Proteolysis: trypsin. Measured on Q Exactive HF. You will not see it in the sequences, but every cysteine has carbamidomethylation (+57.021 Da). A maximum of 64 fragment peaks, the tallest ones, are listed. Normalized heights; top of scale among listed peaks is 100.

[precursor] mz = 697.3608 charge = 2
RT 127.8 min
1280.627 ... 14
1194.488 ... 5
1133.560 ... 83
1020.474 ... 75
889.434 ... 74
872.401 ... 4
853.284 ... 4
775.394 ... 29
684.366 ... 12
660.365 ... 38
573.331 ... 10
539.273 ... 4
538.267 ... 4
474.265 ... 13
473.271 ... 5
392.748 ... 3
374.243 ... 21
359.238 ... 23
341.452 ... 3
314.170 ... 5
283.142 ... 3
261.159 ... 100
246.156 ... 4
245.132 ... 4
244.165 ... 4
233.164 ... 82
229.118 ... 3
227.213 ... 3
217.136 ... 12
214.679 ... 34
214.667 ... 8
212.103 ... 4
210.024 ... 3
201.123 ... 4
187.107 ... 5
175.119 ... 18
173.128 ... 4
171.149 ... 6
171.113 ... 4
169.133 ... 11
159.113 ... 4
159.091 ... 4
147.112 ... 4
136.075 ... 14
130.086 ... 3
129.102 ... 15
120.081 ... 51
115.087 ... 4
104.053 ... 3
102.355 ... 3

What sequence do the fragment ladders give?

The neutral mass is 1392.707 Da for the 2+ precursor at m/z 697.3608.

Starting from water plus a proton (19.018), the y series reads from the C-terminus:
y1 175.119: +156.101 = R
y2 246.156: +71.037 = A
y3 359.238: +113.082 = L/I
y4 474.265: +115.027 = D
y5 573.331: +99.066 = V
y6 660.365: +87.034 = S
y7 775.394: +115.029 = D
y8 889.434: +114.040 = N
y9 1020.474: +131.040 = M
y10 1133.560: +113.086 = L/I
y11 1280.627: +147.067 = F
The gap from the last y ion to the whole peptide (MH+) is 113.09, which corresponds to L/I

b ladder, starting at 1.007 for a proton, read from the N-terminus:
b2 261.159: +260.152 = perhaps F + L/I (order unknown)
b3 374.243: +113.084 = L/I

Peptide match IFLMNDSVDLAR; calc. mass 1392.707 Da. The steps do not tell L from I, so the letters chosen there are not shown by the ladders.

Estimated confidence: 0.99
Peak identities:
104.053	immonium M
120.081	immonium F
159.113	internal SV-CO
175.119	y1
187.107	internal SV
201.123	internal DL-CO
217.136	internal LM-CO
229.118	internal DL
233.164	a2
245.132	internal LM
246.156	y2
261.159	b2
359.238	y3
374.243	b3
474.265	y4
573.331	y5
660.365	y6
775.394	y7
872.401	y8-NH3
889.434	y8
1020.474	y9
1133.560	y10
1280.627	y11